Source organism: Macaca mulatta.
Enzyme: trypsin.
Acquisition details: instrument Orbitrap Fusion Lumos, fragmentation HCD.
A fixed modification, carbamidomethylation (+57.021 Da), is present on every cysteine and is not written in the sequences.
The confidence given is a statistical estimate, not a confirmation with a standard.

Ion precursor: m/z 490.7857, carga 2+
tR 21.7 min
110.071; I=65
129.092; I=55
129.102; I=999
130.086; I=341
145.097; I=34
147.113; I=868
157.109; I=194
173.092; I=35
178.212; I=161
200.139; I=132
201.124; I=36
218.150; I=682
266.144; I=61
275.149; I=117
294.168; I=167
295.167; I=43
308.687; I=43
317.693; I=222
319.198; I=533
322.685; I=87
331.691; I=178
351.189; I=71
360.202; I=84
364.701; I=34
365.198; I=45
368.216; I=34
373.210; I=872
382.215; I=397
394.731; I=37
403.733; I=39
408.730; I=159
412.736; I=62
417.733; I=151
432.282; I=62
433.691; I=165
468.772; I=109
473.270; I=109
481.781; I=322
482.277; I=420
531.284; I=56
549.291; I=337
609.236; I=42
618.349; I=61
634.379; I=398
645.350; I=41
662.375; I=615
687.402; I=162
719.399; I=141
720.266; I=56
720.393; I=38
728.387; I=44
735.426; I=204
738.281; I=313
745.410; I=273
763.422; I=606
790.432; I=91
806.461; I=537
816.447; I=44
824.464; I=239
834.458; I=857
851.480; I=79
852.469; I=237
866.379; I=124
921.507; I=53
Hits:
  RHGPTITAK - 99%
Modifications: none; Chemical formula: C42H73N15O12; Monoisotopic mass: 979.5563 Da; Precursor mass error: +0.5 ppm; Intensity explained: 81%; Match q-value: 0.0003; Order not shown by the fragments: P4-T5
Assigned peaks:
m/z 147.113: y1
m/z 218.150: y2
m/z 319.198: y3
m/z 432.282: y4
m/z 687.402: y7
m/z 824.464: y8
m/z 412.736: y8++
m/z 294.168: b2
m/z 351.189: b3
m/z 549.291: b5
m/z 275.149: b5++
m/z 662.375: b6
m/z 331.691: b6++
m/z 763.422: b7
m/z 382.215: b7++
m/z 834.458: b8
m/z 417.733: b8++
m/z 129.102: y1-H2O
m/z 130.086: y1-NH3
m/z 200.139: y2-H2O
m/z 201.124: y2-NH3
m/z 403.733: y8-H2O++
m/z 531.284: b5-H2O
m/z 266.144: b5-H2O++
m/z 645.350: b6-NH3
m/z 322.685: b6-H2O++
m/z 745.410: b7-H2O
m/z 373.210: b7-H2O++
m/z 816.447: b8-H2O
m/z 408.730: b8-H2O++
m/z 634.379: a6
m/z 735.426: a7
m/z 806.461: a8
m/z 481.781: p-H2O++
m/z 482.277: p-NH3++
m/z 145.097: int(TA-CO)
m/z 173.092: int(TA)
m/z 110.071: imm H